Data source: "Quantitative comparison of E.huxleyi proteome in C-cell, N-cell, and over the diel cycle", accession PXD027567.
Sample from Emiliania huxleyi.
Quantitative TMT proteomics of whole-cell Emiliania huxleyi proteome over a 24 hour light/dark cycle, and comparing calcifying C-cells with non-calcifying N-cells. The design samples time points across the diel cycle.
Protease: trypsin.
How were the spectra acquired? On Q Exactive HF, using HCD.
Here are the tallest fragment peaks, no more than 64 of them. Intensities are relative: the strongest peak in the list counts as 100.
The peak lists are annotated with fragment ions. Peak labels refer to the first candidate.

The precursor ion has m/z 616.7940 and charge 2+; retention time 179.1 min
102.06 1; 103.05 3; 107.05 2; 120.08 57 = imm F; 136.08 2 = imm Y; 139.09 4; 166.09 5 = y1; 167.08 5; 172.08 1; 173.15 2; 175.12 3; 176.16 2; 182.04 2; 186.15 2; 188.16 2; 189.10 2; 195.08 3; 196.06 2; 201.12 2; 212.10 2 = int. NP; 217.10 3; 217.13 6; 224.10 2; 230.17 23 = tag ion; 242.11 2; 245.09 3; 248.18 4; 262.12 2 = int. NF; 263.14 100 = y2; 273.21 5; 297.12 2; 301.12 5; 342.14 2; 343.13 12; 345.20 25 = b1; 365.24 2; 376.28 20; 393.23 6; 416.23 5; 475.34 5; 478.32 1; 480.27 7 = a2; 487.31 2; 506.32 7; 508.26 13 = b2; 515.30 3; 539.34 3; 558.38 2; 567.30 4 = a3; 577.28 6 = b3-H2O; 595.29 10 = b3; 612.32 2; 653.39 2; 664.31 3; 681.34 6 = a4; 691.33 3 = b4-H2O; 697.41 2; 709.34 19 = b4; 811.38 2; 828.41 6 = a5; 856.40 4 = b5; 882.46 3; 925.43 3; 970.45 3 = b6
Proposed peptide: (tmt)-DYSNFNPF, very strong
Calculated mass: 1231.5712 Da; Matched intensity: 66%; Backbone bonds with an ion: 7 of 7